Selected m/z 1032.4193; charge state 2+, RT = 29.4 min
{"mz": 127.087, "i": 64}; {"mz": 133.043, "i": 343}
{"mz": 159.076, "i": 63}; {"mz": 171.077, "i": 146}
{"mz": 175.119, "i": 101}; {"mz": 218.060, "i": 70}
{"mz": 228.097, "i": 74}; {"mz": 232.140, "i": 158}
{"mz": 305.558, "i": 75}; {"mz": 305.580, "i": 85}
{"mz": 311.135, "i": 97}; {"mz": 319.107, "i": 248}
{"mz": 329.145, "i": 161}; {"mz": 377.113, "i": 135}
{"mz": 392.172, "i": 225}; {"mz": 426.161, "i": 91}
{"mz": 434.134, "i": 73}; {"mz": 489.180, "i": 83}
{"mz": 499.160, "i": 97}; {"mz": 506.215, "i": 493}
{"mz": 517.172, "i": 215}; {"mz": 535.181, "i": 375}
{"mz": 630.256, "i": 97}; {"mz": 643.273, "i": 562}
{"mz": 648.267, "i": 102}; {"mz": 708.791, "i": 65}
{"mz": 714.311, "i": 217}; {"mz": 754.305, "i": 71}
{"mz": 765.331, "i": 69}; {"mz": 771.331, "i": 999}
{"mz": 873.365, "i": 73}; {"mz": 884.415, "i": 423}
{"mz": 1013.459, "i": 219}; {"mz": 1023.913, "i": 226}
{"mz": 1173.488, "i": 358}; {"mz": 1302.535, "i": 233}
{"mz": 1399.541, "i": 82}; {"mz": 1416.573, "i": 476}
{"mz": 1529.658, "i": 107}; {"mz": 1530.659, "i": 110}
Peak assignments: 175.119 (y1 +R), 232.140 (y2 +G), 392.172 (y3 +C[+57.0215]), 506.215 (y4 +N), 643.273 (y5 +H), 714.311 (y6 +A), 771.331 (y7 +G), 884.415 (y8 +I), 1013.459 (y9 +E), 1173.488 (y10 +C[+57.0215]), 1302.535 (y11 +E), 1416.573 (y12 +N), 708.791 (y12^2), 1529.658 (y13 +I), 765.331 (y13^2), 873.365 (y15^2 +TD), 159.076 (b2 +TG), 319.107 (b3 +C[+57.0215]), 535.181 (b5 +TD), 648.267 (b6 +I), 754.305 (y7-NH3), 1399.541 (y12-NH3), 517.172 (b5-H2O), 630.256 (b6-H2O), 1023.913 (parent-NH3^2), 218.060 (int. GC[+57.0215]), 377.113 (int. C[+57.0215]TD), 434.134 (int. GC[+57.0215]TD), 133.043 (C(cam) immonium), 1530.659 (y13 M+1)
Likeliest peptide: TGC[+57.0215]TDINEC[+57.0215]EIGAHNC[+57.0215]GR (almost certain, 99%)
Error: -0.7 ppm
Cleavages seen: 15 of 17
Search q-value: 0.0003
Protein's organism: Mus musculus
Stretches of unproven order: T1-G2, T4-D5

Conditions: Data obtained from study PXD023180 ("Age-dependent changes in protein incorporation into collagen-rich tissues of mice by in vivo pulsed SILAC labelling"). Sample organism: Mus musculus. The sample: treatment: pulsed SILAC heavy lysine diet. Peptides were generated by digestion with trypsin. Fragmentation was done with HCD.